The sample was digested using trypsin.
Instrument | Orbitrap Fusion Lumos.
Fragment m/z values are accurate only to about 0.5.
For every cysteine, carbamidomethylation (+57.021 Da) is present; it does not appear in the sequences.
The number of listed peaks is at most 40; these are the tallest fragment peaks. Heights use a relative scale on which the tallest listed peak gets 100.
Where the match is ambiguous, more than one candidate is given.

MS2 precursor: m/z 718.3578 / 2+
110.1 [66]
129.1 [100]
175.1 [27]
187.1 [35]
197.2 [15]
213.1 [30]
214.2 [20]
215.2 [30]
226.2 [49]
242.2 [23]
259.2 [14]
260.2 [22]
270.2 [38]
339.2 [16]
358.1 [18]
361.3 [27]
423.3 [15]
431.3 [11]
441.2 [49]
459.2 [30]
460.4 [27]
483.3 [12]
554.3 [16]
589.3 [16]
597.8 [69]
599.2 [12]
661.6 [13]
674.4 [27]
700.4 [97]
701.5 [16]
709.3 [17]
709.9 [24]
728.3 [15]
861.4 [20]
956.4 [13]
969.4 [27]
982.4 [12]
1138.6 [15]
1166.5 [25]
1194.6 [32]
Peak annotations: imm(H) (110.1); y1 (175.1); b2 (242.2); y6++ (431.3); y9++ (597.8); p-H2O++ (709.3); y6 (861.4); y9 (1194.6)
Best match: QLTTMKEEHYR (confidence 40%); or LKPQIQEEEQHG (confidence 20%)
Neutral mass: 1434.701 Da